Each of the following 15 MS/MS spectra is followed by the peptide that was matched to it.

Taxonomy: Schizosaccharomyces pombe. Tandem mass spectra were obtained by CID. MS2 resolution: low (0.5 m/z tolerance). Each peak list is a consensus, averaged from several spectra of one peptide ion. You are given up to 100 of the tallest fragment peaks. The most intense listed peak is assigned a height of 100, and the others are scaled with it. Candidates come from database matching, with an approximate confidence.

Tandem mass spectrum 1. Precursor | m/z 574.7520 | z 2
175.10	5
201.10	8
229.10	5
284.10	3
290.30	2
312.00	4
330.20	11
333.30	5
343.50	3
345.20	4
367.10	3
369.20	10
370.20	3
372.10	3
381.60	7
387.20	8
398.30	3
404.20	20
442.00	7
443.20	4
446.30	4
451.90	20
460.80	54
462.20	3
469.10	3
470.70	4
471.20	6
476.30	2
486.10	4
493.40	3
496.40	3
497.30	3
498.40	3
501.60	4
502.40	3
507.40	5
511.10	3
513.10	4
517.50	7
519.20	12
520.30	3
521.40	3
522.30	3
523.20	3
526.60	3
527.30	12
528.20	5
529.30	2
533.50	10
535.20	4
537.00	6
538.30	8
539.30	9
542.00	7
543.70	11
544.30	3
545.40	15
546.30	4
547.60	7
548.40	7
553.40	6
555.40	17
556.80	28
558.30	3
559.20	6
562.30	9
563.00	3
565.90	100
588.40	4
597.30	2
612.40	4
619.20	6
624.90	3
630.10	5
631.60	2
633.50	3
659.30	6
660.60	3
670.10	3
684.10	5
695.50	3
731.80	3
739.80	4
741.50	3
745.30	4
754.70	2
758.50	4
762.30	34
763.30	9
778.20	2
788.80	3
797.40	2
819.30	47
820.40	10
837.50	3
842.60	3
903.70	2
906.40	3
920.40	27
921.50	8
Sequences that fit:
- DLTGWGDNDR [near certain]
Bond coverage: 6 of 9
Ion assignments: 175.10: y1, 201.10: a2, 229.10: b2, 330.20: b3, 369.20: b4-H2O, 370.20: b4-H2O isotope, 404.20: y3, 451.90: y8-H2O²⁺, 460.80: y8²⁺, 519.20: y4, 520.30: y4 isotope, 559.20: y5-NH3, 565.90: prec-H2O²⁺, 762.30: y6, 763.30: y6 isotope, 819.30: y7, 820.40: y7 isotope, 920.40: y8, 921.50: y8 isotope

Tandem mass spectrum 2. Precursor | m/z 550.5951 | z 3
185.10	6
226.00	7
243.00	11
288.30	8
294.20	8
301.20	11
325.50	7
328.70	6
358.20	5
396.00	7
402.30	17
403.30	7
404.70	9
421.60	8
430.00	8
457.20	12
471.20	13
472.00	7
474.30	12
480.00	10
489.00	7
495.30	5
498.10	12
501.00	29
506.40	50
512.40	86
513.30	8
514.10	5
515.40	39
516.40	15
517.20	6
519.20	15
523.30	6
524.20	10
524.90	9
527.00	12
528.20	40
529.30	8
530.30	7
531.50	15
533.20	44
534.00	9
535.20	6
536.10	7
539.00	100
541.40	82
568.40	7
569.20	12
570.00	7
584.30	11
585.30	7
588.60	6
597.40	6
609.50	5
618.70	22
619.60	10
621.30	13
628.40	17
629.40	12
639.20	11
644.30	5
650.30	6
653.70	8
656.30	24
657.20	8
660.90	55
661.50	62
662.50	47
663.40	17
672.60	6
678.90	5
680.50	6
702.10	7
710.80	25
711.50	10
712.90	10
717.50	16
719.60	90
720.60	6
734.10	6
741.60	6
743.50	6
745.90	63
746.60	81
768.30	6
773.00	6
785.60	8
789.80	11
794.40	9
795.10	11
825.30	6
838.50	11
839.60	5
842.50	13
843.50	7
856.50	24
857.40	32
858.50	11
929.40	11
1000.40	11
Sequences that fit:
- DPNSVHASWQAYFK [near certain]
Bond coverage: 11 of 13
Ion assignments: 185.10: a2, 294.20: y2, 404.70: b8²⁺, 457.20: y3, 495.30: b5-H2O, 498.10: b9²⁺, 501.00: y8²⁺, 512.40: y13³⁺, 528.20: y4, 529.30: y4 isotope, 569.20: y9²⁺, 597.40: b11²⁺, 618.70: y10²⁺, 650.30: b6, 656.30: y5, 657.20: y5 isotope, 678.90: b12²⁺, 719.60: y12²⁺, 842.50: y6, 843.50: y6 isotope, 929.40: y7, 1000.40: y8

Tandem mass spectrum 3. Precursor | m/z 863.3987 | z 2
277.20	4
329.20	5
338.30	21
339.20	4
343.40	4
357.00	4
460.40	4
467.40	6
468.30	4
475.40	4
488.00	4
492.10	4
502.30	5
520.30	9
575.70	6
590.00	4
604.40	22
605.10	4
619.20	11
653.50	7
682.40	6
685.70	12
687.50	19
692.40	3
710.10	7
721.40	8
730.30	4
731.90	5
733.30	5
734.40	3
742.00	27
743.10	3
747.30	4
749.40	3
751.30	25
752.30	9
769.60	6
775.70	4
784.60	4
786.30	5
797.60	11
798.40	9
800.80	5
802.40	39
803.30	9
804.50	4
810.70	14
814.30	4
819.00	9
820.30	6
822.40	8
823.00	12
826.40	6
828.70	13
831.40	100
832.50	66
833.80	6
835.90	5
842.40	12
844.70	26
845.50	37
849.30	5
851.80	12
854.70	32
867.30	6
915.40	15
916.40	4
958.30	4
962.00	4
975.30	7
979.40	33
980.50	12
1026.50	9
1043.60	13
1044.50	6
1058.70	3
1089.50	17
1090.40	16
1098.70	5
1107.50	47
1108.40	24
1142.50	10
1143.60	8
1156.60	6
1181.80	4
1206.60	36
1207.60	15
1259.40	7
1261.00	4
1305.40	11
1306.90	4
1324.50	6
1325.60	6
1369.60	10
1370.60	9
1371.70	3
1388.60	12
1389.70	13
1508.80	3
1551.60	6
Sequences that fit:
- GADLYVQIDM(ox)HEYR [near certain]
Bond coverage: 9 of 13
Ion assignments: 329.20: a4, 338.30: y2, 502.30: b5-H2O, 520.30: b5, 604.40: y4, 619.20: b6, 730.30: b7-NH3, 733.30: y5-H2O, 742.00: y11²⁺, 747.30: b7, 751.30: y5, 752.30: y5 isotope, 842.40: b8-H2O, 849.30: y6-NH3, 854.70: prec-H2O²⁺, 979.40: y7, 980.50: y7 isotope, 1089.50: y8-H2O, 1107.50: y8, 1108.40: y8 isotope, 1206.60: y9, 1207.60: y9 isotope, 1369.60: y10, 1388.60: b12, 1389.70: b12 isotope, 1551.60: b13

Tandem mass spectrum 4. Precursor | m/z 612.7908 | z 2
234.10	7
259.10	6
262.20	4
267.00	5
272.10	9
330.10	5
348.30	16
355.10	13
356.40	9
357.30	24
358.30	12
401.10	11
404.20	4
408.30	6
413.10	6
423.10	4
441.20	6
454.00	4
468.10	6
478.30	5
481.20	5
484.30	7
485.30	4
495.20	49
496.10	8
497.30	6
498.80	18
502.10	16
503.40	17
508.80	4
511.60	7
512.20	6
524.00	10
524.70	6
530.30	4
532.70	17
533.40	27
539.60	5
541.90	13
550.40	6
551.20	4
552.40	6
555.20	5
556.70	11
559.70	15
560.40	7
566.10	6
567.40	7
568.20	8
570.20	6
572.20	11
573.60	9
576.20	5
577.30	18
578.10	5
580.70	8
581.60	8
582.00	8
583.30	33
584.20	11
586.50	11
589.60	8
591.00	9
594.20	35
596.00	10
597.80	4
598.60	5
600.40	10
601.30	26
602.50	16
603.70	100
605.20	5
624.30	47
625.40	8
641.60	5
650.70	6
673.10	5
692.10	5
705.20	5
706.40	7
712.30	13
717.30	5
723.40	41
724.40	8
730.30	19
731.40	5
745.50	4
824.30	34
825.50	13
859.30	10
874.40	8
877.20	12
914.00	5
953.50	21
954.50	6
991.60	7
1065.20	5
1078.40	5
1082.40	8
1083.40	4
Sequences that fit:
- AAEETVEFNSK [near certain]
Bond coverage: 10 of 10
Ion assignments: 234.10: y2, 272.10: b3, 348.30: y3, 401.10: b4, 478.30: y4-NH3, 495.20: y4, 496.10: y4 isotope, 502.10: b5, 541.90: y9²⁺, 577.30: y10²⁺, 583.30: b6-H2O, 584.20: b6-H2O isotope, 601.30: b6, 603.70: prec-H2O²⁺, 624.30: y5, 625.40: y5 isotope, 706.40: y6-NH3, 712.30: b7-H2O, 723.40: y6, 724.40: y6 isotope, 730.30: b7, 731.40: b7 isotope, 824.30: y7, 859.30: b8-H2O, 953.50: y8, 954.50: y8 isotope, 1078.40: b10, 1082.40: y9, 1083.40: y9 isotope

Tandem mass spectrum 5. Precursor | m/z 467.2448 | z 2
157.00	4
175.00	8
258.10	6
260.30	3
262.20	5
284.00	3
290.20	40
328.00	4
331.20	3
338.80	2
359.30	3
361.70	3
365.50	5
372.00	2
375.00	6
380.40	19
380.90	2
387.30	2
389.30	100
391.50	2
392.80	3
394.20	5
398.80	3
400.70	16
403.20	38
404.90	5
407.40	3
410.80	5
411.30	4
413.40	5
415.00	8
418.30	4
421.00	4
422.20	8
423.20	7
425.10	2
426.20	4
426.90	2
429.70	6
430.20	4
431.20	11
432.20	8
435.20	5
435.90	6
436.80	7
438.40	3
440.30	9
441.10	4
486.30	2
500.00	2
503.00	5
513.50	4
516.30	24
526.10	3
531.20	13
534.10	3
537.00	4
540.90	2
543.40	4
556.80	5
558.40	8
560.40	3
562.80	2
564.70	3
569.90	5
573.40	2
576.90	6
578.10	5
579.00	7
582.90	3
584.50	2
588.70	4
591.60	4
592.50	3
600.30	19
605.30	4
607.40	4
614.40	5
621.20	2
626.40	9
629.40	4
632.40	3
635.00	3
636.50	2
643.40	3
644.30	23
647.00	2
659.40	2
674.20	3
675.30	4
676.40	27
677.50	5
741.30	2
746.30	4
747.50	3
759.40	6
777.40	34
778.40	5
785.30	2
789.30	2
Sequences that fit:
- GVTC(cam)ILDR [near certain]
Bond coverage: 6 of 7
Ion assignments: 175.00: y1, 258.10: b3, 290.20: y2, 380.40: y6-H2O²⁺, 389.30: y6²⁺, 403.20: y3, 516.30: y4, 531.20: b5, 626.40: b6-H2O, 644.30: b6, 676.40: y5, 677.50: y5 isotope, 741.30: b7-H2O, 777.40: y6, 778.40: y6 isotope

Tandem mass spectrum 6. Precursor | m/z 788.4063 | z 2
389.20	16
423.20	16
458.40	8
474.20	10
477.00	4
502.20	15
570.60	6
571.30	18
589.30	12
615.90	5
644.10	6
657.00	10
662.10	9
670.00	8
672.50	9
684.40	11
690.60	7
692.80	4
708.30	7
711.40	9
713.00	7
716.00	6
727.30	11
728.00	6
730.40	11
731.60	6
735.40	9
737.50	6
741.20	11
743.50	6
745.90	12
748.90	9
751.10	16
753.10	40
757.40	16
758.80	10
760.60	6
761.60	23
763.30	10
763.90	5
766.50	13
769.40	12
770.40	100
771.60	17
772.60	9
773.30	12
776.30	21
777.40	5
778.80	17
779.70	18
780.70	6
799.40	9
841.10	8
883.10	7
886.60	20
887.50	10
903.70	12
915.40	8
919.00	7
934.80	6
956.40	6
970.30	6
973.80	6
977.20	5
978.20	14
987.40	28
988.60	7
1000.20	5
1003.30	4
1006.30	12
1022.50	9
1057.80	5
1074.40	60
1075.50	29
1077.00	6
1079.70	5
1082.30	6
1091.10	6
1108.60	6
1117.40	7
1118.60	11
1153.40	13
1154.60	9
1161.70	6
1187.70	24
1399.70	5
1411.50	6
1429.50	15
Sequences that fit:
- AAFVLSTSDNFYLK [near certain]
Bond coverage: 9 of 13
Ion assignments: 389.20: b4, 423.20: y3, 474.20: a5, 502.20: b5, 571.30: b6-H2O, 589.30: b6, 684.40: y5, 753.10: y13²⁺, 777.40: b8, 799.40: y6, 970.30: y8-NH3, 987.40: y8, 988.60: y8 isotope, 1006.30: b10, 1074.40: y9, 1075.50: y9 isotope, 1153.40: b11, 1154.60: b11 isotope, 1429.50: b13

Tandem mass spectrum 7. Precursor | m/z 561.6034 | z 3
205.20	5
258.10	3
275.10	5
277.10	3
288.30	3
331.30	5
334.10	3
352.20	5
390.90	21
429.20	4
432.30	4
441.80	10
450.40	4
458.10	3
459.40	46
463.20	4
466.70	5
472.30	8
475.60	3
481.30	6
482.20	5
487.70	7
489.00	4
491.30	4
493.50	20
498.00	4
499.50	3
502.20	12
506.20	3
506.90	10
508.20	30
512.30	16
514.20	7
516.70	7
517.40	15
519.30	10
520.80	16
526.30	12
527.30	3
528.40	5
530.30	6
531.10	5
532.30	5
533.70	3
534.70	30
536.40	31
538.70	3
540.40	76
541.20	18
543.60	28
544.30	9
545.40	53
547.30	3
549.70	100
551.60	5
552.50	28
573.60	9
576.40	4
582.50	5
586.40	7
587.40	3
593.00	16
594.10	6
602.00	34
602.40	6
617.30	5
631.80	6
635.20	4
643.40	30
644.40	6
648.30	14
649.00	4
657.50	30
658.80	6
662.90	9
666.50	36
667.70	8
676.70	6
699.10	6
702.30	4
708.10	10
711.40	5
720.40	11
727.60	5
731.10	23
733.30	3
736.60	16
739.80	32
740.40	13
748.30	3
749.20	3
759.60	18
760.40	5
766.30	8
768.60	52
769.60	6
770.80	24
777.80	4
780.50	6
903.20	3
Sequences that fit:
- FGM(ox)EIGDHHGPTLGAK [near certain]
Bond coverage: 11 of 15
Ion assignments: 205.20: b2, 275.10: y3, 352.20: b3, 390.90: y8²⁺, 459.40: y9²⁺, 472.30: y5-NH3, 481.30: b4, 520.80: b9²⁺, 540.40: b10-H2O²⁺, 545.40: y11²⁺, 549.70: b10²⁺, 586.40: y6, 587.40: y6 isotope, 593.00: y12-H2O²⁺, 602.00: y12²⁺, 643.40: y7, 644.40: y7 isotope, 648.30: b12²⁺, 666.50: y13²⁺, 739.80: y14²⁺, 766.30: b7, 768.60: y15²⁺, 780.50: y8

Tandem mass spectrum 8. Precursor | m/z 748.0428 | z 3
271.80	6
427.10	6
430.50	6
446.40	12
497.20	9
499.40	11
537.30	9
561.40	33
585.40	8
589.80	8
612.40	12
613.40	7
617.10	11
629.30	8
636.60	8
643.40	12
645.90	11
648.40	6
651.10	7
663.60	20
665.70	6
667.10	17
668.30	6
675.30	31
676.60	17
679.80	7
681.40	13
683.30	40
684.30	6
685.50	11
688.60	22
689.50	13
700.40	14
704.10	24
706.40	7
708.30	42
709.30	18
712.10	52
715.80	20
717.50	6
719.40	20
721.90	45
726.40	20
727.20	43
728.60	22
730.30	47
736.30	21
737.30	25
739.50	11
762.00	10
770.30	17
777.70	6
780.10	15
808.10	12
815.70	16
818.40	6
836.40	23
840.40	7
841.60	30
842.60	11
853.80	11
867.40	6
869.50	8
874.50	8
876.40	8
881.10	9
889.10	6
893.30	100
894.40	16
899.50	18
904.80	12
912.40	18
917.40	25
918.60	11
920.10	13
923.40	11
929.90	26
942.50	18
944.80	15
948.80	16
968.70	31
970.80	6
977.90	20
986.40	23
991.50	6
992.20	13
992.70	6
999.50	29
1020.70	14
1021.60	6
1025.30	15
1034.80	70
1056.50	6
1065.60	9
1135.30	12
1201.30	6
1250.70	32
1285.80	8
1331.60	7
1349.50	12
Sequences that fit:
- AAQLDLASFFADVGQFDSALR [near certain]
Bond coverage: 13 of 20
Ion assignments: 561.40: y5, 589.80: y11²⁺, 612.40: b6, 663.60: y12²⁺, 675.30: b13²⁺, 683.30: b7, 684.30: b7 isotope, 704.10: b14²⁺, 708.30: y6, 709.30: y6 isotope, 737.30: y13²⁺, 770.30: b8, 818.40: y7-H2O, 836.40: y7, 841.60: b16²⁺, 876.40: y8-NH3, 893.30: y8, 894.40: y8 isotope, 917.40: b9, 918.60: b9 isotope, 929.90: y17²⁺, 942.50: b18²⁺, 986.40: y18²⁺, 1034.80: b20²⁺, 1331.60: b13-H2O

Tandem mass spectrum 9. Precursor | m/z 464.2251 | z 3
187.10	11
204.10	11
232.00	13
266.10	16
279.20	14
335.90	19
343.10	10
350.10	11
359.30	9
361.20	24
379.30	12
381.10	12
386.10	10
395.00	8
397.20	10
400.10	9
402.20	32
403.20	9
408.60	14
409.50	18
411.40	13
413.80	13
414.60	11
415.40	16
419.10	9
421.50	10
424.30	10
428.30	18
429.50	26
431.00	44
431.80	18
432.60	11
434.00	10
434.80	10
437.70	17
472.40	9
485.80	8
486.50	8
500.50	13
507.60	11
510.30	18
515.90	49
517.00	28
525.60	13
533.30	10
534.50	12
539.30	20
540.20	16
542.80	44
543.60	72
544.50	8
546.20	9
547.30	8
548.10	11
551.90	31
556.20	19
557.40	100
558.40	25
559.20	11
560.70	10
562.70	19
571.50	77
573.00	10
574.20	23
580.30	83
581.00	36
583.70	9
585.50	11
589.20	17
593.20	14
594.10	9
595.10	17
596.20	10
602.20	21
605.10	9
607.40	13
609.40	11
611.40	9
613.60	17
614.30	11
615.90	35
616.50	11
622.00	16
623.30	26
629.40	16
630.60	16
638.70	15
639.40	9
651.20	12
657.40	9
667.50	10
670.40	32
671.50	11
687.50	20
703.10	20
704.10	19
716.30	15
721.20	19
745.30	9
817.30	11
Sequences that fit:
- C(cam)AEVNFLC(cam)IHK [near certain]
Bond coverage: 7 of 10
Ion assignments: 232.00: b2, 335.90: y5²⁺, 361.20: b3 or b6²⁺, 397.20: y3, 515.90: y8²⁺, 557.40: y4, 558.40: y4 isotope, 574.20: b5, 580.30: y9²⁺, 615.90: y10²⁺, 670.40: y5, 671.50: y5 isotope

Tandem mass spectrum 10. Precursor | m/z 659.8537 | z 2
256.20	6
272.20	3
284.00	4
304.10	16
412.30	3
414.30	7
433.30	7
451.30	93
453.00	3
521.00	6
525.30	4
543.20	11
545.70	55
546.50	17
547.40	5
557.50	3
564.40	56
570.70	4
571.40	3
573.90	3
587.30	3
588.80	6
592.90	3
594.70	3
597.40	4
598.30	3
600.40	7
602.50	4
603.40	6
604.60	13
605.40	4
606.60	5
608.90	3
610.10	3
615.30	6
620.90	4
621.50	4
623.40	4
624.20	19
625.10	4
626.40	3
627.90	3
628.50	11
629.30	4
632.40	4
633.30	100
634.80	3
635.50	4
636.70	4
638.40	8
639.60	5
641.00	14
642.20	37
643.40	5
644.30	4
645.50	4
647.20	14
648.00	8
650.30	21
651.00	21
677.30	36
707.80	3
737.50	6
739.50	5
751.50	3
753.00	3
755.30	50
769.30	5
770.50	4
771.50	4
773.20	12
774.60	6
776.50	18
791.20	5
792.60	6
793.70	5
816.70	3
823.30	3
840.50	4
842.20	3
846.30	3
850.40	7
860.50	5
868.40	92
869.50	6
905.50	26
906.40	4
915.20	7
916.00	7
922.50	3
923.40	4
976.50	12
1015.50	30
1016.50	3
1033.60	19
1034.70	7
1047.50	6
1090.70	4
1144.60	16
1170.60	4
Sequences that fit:
- AAEAAEVILFER [near certain]
Bond coverage: 9 of 11
Ion assignments: 272.20: b3, 304.10: y2, 414.30: b5, 451.30: y3, 543.20: b6, 564.40: y4, 624.20: b7-H2O or y11²⁺, 642.20: b7, 651.00: prec-H2O²⁺, 677.30: y5, 755.30: b8, 776.50: y6, 850.40: b9-H2O, 868.40: b9, 869.50: b9 isotope, 905.50: y7, 906.40: y7 isotope, 976.50: y8, 1015.50: b10, 1016.50: b10 isotope, 1047.50: y9, 1144.60: b11

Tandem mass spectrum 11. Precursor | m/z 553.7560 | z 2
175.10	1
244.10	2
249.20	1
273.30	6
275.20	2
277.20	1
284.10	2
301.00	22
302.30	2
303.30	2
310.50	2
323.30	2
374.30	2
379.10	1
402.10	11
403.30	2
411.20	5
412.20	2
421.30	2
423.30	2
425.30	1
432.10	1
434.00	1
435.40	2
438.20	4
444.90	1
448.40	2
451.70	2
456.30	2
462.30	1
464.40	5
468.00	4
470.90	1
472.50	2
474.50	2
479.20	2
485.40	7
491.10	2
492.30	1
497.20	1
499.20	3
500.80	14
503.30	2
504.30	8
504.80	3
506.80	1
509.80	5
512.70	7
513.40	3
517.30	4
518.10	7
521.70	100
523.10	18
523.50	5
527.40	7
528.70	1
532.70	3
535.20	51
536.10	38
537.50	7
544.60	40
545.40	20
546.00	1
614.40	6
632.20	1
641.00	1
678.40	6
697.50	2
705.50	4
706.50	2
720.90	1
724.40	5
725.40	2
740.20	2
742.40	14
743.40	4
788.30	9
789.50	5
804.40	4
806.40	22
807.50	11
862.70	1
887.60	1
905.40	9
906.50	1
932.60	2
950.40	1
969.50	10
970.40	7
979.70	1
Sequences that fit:
- HYQM(ox)EVGAR [near certain]
Bond coverage: 5 of 8
Ion assignments: 301.00: b2, 402.10: y4, 403.30: y4 isotope, 411.20: b3-H2O, 513.40: y5-H2O, 544.60: prec-H2O²⁺, 678.40: y6, 788.30: y7-H2O, 804.40: b6, 806.40: y7, 807.50: y7 isotope, 969.50: y8, 970.40: y8 isotope

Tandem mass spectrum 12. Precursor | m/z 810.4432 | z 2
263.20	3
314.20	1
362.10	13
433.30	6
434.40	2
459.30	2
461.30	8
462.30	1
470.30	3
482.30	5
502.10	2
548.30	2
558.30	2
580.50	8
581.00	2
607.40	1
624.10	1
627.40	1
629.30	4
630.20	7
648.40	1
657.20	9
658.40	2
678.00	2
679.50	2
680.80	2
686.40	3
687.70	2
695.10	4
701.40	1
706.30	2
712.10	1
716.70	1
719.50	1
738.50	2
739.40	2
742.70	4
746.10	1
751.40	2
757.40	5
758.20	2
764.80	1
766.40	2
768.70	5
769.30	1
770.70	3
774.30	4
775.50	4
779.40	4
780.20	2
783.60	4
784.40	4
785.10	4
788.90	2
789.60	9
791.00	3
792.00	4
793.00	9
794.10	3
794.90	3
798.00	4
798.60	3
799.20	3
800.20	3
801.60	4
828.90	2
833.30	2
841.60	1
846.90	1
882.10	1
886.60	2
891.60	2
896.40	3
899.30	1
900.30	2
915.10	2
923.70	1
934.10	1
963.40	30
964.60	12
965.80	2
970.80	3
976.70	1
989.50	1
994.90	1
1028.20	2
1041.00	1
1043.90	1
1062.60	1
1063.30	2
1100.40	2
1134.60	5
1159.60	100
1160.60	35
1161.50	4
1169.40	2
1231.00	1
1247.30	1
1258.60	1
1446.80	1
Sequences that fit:
- FDVVPVPQSSLYLR [near certain]
Bond coverage: 6 of 13
Ion assignments: 263.20: b2, 362.10: b3, 461.30: b4, 462.30: b4 isotope, 482.30: y8²⁺, 580.50: y10²⁺, 629.30: a6, 657.20: b6, 738.50: y6, 963.40: y8, 964.60: y8 isotope, 1159.60: y10, 1160.60: y10 isotope, 1169.40: b11

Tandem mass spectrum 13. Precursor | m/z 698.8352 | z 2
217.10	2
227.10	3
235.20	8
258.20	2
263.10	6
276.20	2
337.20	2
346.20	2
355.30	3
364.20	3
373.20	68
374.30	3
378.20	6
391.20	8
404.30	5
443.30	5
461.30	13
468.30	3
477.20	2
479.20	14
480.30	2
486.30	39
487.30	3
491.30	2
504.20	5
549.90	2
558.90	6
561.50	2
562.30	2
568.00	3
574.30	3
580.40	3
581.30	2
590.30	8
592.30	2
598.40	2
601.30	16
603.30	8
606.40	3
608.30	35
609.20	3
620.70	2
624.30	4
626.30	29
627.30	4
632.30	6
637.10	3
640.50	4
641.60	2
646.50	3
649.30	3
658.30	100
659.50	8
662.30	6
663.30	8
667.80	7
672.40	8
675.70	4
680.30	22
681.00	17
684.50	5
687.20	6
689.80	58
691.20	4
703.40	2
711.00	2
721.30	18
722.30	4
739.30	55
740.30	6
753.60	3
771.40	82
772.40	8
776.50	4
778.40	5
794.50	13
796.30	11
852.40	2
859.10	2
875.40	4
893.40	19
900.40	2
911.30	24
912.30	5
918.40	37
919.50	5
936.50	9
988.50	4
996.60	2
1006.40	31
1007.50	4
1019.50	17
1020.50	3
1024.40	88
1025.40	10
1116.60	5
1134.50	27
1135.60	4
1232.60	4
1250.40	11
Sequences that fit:
- DFDTFLGDLPEK [near certain]
Bond coverage: 10 of 11
Ion assignments: 258.20: y2-H2O, 263.10: b2, 276.20: y2, 373.20: y3, 374.30: y3 isotope, 378.20: b3, 468.30: y4-H2O, 479.20: b4, 480.30: b4 isotope, 486.30: y4, 487.30: y4 isotope, 601.30: y5, 608.30: b5-H2O, 626.30: b5, 627.30: b5 isotope, 658.30: y6, 689.80: prec-H2O²⁺, 721.30: b6-H2O, 722.30: b6-H2O isotope, 739.30: b6, 740.30: b6 isotope, 771.40: y7, 772.40: y7 isotope, 778.40: b7-H2O, 796.30: b7, 893.40: b8-H2O, 900.40: y8-H2O, 911.30: b8, 912.30: b8 isotope, 918.40: y8, 919.50: y8 isotope, 1006.40: b9-H2O, 1007.50: b9-H2O isotope, 1019.50: y9, 1020.50: y9 isotope, 1024.40: b9, 1025.40: b9 isotope, 1116.60: y10-H2O, 1134.50: y10, 1135.60: y10 isotope, 1232.60: b11-H2O, 1250.40: b11

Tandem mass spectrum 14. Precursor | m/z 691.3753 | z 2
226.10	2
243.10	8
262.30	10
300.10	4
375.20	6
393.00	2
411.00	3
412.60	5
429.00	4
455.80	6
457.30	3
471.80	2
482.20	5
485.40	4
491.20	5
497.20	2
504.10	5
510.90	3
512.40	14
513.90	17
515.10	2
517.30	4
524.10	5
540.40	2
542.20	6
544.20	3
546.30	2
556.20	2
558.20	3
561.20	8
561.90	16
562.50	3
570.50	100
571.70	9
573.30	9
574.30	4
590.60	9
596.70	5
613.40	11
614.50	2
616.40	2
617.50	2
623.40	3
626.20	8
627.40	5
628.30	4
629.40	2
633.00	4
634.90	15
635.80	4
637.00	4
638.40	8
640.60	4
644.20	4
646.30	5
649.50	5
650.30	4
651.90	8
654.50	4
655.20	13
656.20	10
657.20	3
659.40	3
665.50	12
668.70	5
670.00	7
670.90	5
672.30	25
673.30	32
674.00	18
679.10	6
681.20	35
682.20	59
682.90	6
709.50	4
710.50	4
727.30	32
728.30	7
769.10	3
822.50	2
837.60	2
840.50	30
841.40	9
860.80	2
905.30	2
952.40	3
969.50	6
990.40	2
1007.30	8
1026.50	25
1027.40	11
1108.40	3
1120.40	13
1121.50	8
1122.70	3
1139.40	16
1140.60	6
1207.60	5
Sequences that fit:
- IELGEINTHLSR [near certain]
Bond coverage: 11 of 11
Ion assignments: 243.10: b2, 262.30: y2, 375.20: y3, 512.40: y4, 513.90: y9²⁺, 542.20: b5, 570.50: y10²⁺, 613.40: y5, 614.50: y5 isotope, 634.90: y11²⁺, 655.20: b6, 682.20: prec-H2O²⁺, 727.30: y6, 728.30: y6 isotope, 822.50: y7-H2O, 840.50: y7, 841.40: y7 isotope, 969.50: y8, 990.40: b9-NH3, 1026.50: y9, 1027.40: y9 isotope, 1120.40: b10, 1139.40: y10, 1140.60: y10 isotope, 1207.60: b11

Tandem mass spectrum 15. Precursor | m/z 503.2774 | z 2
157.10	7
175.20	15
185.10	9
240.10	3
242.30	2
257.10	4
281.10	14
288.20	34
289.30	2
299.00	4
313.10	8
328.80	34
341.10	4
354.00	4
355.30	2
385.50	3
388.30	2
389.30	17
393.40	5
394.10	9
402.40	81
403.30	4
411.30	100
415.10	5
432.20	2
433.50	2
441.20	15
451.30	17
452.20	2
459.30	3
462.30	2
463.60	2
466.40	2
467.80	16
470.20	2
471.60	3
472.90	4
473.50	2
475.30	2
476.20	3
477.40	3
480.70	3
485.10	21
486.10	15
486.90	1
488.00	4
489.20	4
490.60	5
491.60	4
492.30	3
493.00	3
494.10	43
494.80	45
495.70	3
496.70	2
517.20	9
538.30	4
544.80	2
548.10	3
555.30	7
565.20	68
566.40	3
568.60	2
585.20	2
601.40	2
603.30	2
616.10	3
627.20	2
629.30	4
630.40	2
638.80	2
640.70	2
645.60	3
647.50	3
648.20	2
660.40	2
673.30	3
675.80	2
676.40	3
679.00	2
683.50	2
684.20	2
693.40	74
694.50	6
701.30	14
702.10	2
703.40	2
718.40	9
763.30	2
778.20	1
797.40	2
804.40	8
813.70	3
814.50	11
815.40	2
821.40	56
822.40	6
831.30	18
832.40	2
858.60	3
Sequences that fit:
- ALQQNYLR [near certain]
Bond coverage: 7 of 7
Ion assignments: 175.20: y1, 185.10: b2, 288.20: y2, 313.10: b3, 411.30: y6²⁺, 441.20: b4, 451.30: y3, 452.20: y3 isotope, 467.80: y7²⁺, 494.10: prec-H2O²⁺, 538.30: b5-NH3, 555.30: b5, 565.20: y4, 693.40: y5, 694.50: y5 isotope, 701.30: b6-NH3, 718.40: b6, 804.40: y6-NH3, 821.40: y6, 822.40: y6 isotope, 831.30: b7, 832.40: b7 isotope